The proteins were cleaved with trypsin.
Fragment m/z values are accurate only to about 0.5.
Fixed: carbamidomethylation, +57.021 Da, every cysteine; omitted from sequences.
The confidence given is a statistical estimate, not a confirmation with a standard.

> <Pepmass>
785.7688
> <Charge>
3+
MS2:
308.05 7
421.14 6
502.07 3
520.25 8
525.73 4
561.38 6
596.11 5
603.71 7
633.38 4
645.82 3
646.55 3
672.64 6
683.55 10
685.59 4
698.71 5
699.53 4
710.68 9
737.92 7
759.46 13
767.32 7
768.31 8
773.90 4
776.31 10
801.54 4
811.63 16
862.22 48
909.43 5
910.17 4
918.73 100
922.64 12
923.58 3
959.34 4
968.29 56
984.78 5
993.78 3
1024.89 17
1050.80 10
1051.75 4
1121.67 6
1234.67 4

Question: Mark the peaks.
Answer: b3 308.05; b4 421.14; b5 520.25; b6 633.38; y13^2 646.55; y6 672.64; y20^3 683.55; y14^2 710.68; y21^3 737.92; y7 759.46; y15^2 768.31; y16^2 811.63; y17^2 862.22; y18^2 918.73; y8 922.64; y8 iso1 923.58; y19^2 968.29; b20^2 984.78; y9 993.78; y20^2 1024.89; y10 1050.80; y10 iso1 1051.75

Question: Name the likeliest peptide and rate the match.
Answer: SGYLVITSDKGLAGAYSANVLKK [99%]

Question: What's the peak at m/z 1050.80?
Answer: The m/z 1050.80 peak is y10, meaning the last 10 residues (GAYSANVLKK), charge 1+.